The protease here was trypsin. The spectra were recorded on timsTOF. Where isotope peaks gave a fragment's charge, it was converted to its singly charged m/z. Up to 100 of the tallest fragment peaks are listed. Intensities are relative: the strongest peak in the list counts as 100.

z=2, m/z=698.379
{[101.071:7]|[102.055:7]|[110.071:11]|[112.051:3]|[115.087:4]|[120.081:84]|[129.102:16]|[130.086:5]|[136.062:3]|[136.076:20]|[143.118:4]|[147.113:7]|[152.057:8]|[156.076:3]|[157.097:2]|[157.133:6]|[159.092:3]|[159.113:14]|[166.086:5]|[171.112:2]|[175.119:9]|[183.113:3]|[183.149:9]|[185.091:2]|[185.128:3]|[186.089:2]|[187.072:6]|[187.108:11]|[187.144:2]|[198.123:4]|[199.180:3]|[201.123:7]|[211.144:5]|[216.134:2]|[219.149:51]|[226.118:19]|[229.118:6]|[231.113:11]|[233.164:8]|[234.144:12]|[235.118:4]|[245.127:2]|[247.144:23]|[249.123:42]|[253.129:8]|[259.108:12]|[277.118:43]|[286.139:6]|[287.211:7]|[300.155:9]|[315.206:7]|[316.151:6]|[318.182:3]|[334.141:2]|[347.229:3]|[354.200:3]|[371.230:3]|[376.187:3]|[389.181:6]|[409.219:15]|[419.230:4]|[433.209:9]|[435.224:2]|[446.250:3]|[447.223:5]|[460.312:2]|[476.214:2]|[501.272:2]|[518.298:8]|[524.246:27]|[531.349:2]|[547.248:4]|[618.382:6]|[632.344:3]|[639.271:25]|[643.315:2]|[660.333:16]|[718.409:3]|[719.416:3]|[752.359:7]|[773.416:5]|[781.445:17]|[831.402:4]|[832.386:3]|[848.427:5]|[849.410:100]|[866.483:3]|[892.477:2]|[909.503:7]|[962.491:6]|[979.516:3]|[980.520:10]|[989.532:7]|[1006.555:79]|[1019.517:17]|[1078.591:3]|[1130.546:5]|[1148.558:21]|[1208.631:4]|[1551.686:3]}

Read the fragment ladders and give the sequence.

Precursor neutral mass is 1394.743 Da (m/z 698.379, charge state 2+).

The y-ion series, read from the C-terminus, with a start of 19.018 (water plus a proton):
y1 147.113: +128.095 = K
y2 234.144: +87.031 = S
y3 347.229: +113.085 = L/I
y4 460.312: +113.083 = L/I
y5 531.349: +71.037 = A
y6 618.382: +87.033 = S
y7 781.445: +163.063 = Y
y8 909.503: +128.058 = Q
y9 1006.555: +97.052 = P
Step from the final y ion to the whole peptide (MH+): 389.20 = a stretch that the mass alone does not identify

Result: [389.20]PQYSALLSK, incomplete where a mass is shown. Any L could be I.

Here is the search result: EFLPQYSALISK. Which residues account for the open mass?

EFL accounts for the 389.20 gap (calc. 389.195).
Peptide mass: 1394.745 Da (calculated).

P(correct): 0.99
Peak labels: {"imm(F)": 120.081, "y9": 1006.555, "b2": 277.118, "a2": 249.123, "imm(Y)": 136.076, "y7": 781.445, "y1-H2O": 129.102, "int. PQYSAL": 660.333, "b2-H2O": 259.108, "y2": 234.144, "y1": 147.113, "y9-NH3": 989.532, "a1": 102.055, "imm(Q)": 101.071, "y8": 909.503, "y6": 618.382, "int. PQY": 389.181, "y1-NH3": 130.086, "int. PQYSA": 547.248, "y3": 347.229, "y8-H2O^2": 446.250, "y5": 531.349, "y4": 460.312, "int. PQYS": 476.214, "y8-NH3": 892.477, "y2-H2O": 216.134, "int. YSAL": 435.224}